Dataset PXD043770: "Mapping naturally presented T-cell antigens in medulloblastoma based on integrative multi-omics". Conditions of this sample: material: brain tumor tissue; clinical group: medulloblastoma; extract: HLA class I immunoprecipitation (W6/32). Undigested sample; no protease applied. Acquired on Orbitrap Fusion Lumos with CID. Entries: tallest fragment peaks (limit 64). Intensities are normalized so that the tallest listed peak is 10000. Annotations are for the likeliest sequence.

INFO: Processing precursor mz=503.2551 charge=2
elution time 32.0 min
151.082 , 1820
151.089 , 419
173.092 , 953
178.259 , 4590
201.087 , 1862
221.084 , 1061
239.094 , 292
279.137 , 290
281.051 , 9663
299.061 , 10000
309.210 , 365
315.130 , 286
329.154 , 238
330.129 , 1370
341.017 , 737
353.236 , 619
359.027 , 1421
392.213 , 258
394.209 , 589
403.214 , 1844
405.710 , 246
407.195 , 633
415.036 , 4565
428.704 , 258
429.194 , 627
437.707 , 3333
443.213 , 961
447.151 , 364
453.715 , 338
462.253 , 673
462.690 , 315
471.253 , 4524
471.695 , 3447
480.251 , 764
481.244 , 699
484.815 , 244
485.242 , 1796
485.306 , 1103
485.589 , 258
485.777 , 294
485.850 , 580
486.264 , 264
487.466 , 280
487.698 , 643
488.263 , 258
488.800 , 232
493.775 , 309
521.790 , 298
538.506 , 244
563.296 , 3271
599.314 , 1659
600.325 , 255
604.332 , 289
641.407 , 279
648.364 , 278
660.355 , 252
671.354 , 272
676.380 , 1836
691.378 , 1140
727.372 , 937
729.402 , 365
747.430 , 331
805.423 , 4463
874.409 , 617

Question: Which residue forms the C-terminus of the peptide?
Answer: L/I = leucine or isoleucine.

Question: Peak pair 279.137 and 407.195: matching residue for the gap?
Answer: Difference 128.058, in line with glutamine (Q) (residue mass 128.059).

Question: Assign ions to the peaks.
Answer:
173.092 → a2
201.087 → b2
279.137 → y2
330.129 → b3
394.209 → y6-18^2
403.214 → y6^2
407.195 → y3
428.704 → b7-18^2
429.194 → b7-17^2
437.707 → b7^2
443.213 → b4
471.253 → p-64^2
563.296 → y4
599.314 → b5
676.380 → y5
727.372 → b6
805.423 → y6
874.409 → b7

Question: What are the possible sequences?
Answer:
#1 AEEIRQM[Oxidation]L, very high, 99%

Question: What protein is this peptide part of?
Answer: ATPase WRNIP1 (WRNIP1, Q96S55), residues 215 to 222.